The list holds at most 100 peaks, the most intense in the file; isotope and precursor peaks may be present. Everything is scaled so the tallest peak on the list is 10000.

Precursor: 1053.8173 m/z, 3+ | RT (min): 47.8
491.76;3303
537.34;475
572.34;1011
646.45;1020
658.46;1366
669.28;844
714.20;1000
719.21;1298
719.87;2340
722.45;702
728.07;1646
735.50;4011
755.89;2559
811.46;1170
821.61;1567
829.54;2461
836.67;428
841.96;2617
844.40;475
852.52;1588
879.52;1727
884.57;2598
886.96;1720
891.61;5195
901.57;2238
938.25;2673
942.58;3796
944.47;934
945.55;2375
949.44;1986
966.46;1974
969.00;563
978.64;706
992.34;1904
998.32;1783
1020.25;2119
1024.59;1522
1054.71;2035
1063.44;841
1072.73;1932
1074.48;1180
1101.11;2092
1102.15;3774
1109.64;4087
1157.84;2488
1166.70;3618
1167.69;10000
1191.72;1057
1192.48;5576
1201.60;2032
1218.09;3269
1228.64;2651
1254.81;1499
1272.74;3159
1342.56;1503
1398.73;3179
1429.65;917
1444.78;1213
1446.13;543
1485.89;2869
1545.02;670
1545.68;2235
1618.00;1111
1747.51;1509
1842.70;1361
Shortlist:
* SVDPSRPVQYEGGGADTTATDIIC(+57.02)PM(+31.99)YAR (confidence 0.35)
* another sequence or form (confidence 0.65)
Assignments:
572.34: y4
669.28: y5
829.54: y6
942.58: y7
1342.56: y11
966.46: b9
658.46: b12²⁺
1109.64: b22²⁺
949.44: b9-NH3
821.61: y14-H2O²⁺ or b8-NH3
1429.65: b14 or y26²⁺

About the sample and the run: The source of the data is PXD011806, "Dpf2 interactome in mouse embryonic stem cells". The sample under study is from Mus musculus. The study asks which proteins interact with Dpf2, a subunit of the BAF chromatin remodelling complex, in mouse embryonic stem cells. Formaldehyde cross-linked FLAG-tagged Dpf2 was affinity purified and compared with a tagged beta-galactosidase control, with three replicate purifications each. Formaldehyde cross-linking, high-salt lysis, FLAG affinity purification, 3xFLAG peptide elution, SDS-PAGE with whole lanes cut into 7-24 bands, in-gel trypsin digestion. The sample: strain: E14; material: embryonic stem cells; extract: formaldehyde cross-linked FLAG affinity purification eluate, all gel bands. Digestion enzyme: trypsin. The mass spectrometer used was LTQ Orbitrap Velos, with CID as the fragmentation method. Expect fragment mass errors of up to 0.5 m/z.